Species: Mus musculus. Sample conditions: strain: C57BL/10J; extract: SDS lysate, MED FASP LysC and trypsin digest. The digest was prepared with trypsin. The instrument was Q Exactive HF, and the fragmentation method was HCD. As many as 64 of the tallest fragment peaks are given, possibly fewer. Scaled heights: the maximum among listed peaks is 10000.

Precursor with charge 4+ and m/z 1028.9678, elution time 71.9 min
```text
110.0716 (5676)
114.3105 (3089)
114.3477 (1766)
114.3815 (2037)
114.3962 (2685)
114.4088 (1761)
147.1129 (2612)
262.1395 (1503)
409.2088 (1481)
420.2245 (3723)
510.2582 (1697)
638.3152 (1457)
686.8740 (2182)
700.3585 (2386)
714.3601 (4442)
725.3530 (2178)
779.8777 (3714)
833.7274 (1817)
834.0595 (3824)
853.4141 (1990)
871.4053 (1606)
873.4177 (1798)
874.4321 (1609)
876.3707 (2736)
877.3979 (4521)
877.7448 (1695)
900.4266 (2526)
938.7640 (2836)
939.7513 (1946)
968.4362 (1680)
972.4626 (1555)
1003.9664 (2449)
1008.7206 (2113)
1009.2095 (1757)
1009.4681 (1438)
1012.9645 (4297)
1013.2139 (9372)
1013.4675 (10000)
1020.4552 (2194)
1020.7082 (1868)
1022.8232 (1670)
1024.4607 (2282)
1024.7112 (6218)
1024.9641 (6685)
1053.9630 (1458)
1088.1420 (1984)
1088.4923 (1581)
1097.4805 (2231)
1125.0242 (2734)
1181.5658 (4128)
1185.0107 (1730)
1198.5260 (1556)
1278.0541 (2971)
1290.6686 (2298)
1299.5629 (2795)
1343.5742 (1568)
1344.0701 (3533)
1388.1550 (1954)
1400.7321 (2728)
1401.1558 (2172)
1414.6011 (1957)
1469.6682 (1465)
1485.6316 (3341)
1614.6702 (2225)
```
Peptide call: TGTLTQNRM[Oxidation]TVAHMWFDNQIHEADTTEDQSGATFDK [high, 99%]
Mods: oxidation on M9
Precursor mass error: +3.5 ppm
Share of listed intensity explained: 68%
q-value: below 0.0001
Source protein: Sodium/potassium-transporting ATPase subunit alpha-2 (Atp1a2, Q6PIE5)
Taxon: Mus musculus
Precursor neutral mass: 4111.842 Da
Explained peaks: {"immonium H": 110.0716, "y1": 147.1129, "y2": 262.1395, "y3": 409.2088, "y4": 510.2582, "y6": 638.3152, "b13²⁺": 714.3601, "y7": 725.3530, "b14²⁺": 779.8777, "b21³⁺": 833.7274, "b21³⁺ iso1": 834.0595, "y8": 853.4141, "y16²⁺": 876.3707, "b23³⁺": 900.4266, "b24³⁺": 938.7640, "y9": 968.4362, "b25³⁺": 972.4626, "b17²⁺": 1003.9664, "parent-CH4SO⁴⁺": 1012.9645, "parent-CH4SO⁴⁺ iso1": 1013.2139, "parent-CH4SO⁴⁺ iso2": 1013.4675, "parent-H2O⁴⁺": 1024.4607, "parent-NH3⁴⁺": 1024.7112, "parent-NH3⁴⁺ iso1": 1024.9641, "y19²⁺": 1053.9630, "y10": 1097.4805, "b19²⁺": 1125.0242, "b20²⁺": 1181.5658, "y21²⁺": 1185.0107, "y11": 1198.5260, "y22²⁺": 1278.0541, "b12": 1290.6686, "y12": 1299.5629, "y23²⁺": 1343.5742, "y23²⁺ iso1": 1344.0701, "y13": 1414.6011, "y14": 1485.6316, "y15": 1614.6702}